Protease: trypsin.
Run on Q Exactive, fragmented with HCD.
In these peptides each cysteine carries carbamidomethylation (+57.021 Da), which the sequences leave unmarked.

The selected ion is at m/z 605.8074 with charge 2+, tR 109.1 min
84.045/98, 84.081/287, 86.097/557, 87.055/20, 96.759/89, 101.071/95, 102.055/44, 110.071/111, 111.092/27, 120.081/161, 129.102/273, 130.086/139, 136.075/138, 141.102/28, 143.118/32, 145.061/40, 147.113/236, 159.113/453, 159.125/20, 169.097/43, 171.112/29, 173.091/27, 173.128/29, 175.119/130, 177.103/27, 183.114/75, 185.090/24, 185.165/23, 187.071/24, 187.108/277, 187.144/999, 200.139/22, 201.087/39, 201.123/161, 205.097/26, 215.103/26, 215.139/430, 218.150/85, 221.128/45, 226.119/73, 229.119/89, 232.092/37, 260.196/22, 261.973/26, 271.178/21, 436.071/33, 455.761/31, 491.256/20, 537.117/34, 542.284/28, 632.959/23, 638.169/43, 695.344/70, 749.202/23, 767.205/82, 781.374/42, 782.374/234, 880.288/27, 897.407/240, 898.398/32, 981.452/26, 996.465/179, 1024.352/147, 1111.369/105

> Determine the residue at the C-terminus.
R (arginine).

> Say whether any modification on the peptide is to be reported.
No reportable modification.

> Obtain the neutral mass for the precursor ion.
First m/z − 1.00728, then × 2: 1209.600 Da.

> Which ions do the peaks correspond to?
y1 +R 175.119, y6 695.344, y7 +S 782.374, y8 +D 897.407, y9 +V 996.465, b2 +TI 215.139, a2 187.144, internal SG 145.061, internal VD-CO 187.108, internal VD 215.103, immonium L/I 86.097, immonium N 87.055, immonium F 120.081

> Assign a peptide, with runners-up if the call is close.
1. TIVDSGTTNFR (99%)

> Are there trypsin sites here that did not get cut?
Missed cleavages: none.

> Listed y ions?
y1, y6, y7, y8 and y9.